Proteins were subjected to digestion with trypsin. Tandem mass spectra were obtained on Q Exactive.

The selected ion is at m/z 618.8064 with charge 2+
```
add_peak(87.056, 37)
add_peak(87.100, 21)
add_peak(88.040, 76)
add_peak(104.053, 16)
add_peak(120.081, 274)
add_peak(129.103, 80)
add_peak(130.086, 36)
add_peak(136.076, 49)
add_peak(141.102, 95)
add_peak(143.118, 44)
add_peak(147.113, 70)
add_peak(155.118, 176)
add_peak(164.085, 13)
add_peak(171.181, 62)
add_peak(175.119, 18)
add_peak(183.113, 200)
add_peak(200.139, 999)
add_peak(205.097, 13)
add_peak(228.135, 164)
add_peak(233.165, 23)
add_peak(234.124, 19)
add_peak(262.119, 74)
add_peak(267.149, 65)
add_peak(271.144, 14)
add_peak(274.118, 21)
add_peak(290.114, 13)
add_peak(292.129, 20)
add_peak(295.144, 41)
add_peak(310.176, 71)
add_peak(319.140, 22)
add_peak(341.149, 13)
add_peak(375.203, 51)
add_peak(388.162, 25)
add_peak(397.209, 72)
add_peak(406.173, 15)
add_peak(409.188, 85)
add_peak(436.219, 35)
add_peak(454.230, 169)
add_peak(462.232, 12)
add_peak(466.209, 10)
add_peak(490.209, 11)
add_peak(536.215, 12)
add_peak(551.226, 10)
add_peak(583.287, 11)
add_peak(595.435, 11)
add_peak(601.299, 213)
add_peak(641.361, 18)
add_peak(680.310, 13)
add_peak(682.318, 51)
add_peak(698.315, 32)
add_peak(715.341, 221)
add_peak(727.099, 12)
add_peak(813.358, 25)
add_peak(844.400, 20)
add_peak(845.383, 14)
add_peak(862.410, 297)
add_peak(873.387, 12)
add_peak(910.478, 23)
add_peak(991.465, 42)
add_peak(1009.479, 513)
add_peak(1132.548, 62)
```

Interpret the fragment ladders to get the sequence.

Precursor (2+) at m/z 618.8064: neutral mass 1235.598 Da.

Series: y; read from: C-terminus; start: water plus a proton (19.018):
y1 147.113: +128.095 = K
y2 310.176: +163.063 = Y
y3 397.209: +87.033 = S
y4 454.230: +57.021 = G
y5 601.299: +147.069 = F
y6 715.341: +114.042 = N
y7 862.410: +147.069 = F
y8 1009.479: +147.069 = F
Step from the last y ion to MH+: 227.13 = a gap, perhaps A + R, or L/I + N, or Q + V

b ladder from the N-terminus, baseline proton = 1.007:
b2 228.135: +227.128 = a gap, perhaps A + R, or L/I + N, or Q + V
b3 375.203: +147.068 = F

The steps fix (227.128 Da)FFNFGSYK, where a mass stands for residues that they leave open.

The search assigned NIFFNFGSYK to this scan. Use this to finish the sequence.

227.128: NI, 227.127 by calculation
Its calculated mass is 1235.598 Da, and the precursor gives 1235.598.

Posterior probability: 99%
Assignments: 87.056 a1 | 120.081 imm F | 129.103 y1-H2O | 130.086 y1-NH3 | 136.076 imm Y | 147.113 y1 | 200.139 a2 | 205.097 int(FG) | 228.135 b2 | 234.124 int(FN-CO) | 262.119 int(FN) | 267.149 int(FF-CO) | 274.118 int(FGS-H2O) | 292.129 int(FGS) | 295.144 int(FF) | 310.176 y2 | 319.140 int(NFG) | 375.203 b3 | 397.209 y3 | 406.173 int(NFGS) | 409.188 int(FFN) | 436.219 y4-H2O | 454.230 y4 | 466.209 int(FNFG) | 583.287 y5-H2O | 601.299 y5 | 698.315 y6-NH3 | 715.341 y6 | 844.400 y7-H2O | 845.383 y7-NH3 | 862.410 y7 | 991.465 y8-H2O | 1009.479 y8